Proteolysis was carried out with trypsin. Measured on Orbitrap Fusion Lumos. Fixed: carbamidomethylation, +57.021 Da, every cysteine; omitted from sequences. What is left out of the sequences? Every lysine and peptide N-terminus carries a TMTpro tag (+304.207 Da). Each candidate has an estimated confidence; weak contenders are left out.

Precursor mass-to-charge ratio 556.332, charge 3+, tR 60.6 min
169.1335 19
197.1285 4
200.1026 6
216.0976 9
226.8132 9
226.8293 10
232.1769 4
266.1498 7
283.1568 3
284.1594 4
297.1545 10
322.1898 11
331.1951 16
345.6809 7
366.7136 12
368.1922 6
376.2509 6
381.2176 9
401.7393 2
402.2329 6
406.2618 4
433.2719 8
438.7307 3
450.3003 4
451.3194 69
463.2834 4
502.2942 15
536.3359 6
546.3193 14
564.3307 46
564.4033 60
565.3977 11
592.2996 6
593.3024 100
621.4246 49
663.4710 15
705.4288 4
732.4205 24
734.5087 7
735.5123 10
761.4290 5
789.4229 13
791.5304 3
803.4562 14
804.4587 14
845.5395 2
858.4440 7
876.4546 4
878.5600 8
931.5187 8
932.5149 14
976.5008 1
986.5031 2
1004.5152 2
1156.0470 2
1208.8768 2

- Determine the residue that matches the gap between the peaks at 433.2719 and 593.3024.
  With a residue mass of 160.0306, cysteine (C) with carbamidomethylation matches the gap of 160.0305.

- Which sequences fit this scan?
  AGCPVSQVLK [confident]

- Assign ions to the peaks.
  169.13 (int PV-CO) | 197.13 (int PV) | 216.10 (int SQ) | 266.15 (int PVS-H2O) | 284.16 (int PVS) | 376.25 (b1) | 433.27 (b2) | 451.32 (y1) | 564.40 (y2) | 593.30 (b3) | 663.47 (y3) | 761.43 (a5) | 789.42 (b5) | 791.53 (y4) | 858.44 (b6-H2O) | 876.45 (b6) | 878.56 (y5) | 986.50 (b7-H2O) | 1004.52 (b7)
Likely also present: TGTPAAQIGLK/3 at m/z 555.68, with 463.28 (b2) | 564.33 (b3) | 621.42 (y3) | 732.42 (b5) | 734.51 (y4) | 803.46 (b6) | 931.52 (b7)